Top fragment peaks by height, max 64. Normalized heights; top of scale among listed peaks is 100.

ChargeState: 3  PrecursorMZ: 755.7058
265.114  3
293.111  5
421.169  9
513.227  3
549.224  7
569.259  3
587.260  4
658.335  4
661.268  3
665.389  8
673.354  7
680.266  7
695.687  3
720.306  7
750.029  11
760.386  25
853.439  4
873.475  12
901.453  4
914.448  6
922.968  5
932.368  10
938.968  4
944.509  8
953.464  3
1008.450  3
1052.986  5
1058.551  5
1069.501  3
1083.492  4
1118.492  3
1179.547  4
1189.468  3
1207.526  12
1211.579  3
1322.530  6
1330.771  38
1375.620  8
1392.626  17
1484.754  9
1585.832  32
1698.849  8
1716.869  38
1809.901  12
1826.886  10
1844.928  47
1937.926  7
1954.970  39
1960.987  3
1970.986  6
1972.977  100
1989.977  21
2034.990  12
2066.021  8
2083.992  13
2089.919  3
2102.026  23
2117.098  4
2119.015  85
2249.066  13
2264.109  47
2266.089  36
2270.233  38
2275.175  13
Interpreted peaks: 673.354: y(5), 760.386: y(6) +S, 873.475: y(7) +L, 944.509: y(8) +A, 1058.551: y(9) +N, 1585.832: y(14), 1716.869: y(15) +M, 1844.928: y(16) +Q, 922.968: y(16)^2, 1972.977: y(17) +Q, 658.335: y(17)^3, 2102.026: y(18) +E, 293.111: b(2) +YE, 421.169: b(3) +Q, 549.224: b(4) +Q, 680.266: b(5) +M, 1008.450: b(8) +TAR, 1392.626: b(12), 1989.977: b(17), 2119.015: b(18) +E, 1698.849: y(15)-18, 914.448: y(16)-17^2, 1954.970: y(17)-18, 1118.492: b(9)-18, 265.114: a(2), 750.029: precursor-17^3
What it could be:
#1 YEQQMTARQANALSRQLEQ - confident, 99%
Modified residues: none | Monoisotopic mass: 2264.0968 Da | Mass error: -0.5 ppm | Share of listed intensity explained: 59% | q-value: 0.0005 | Source protein: CREB-regulated transcription coactivator 1 (Crtc1, Q68ED7) | Protein positions: 485-503 | Organism: Mus musculus | Observed mass: 2264.096 Da

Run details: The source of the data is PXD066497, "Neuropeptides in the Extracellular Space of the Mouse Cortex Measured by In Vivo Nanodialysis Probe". The sample originates from Mus musculus. These are peptides measured without any protease digest. The data come from timsTOF Pro.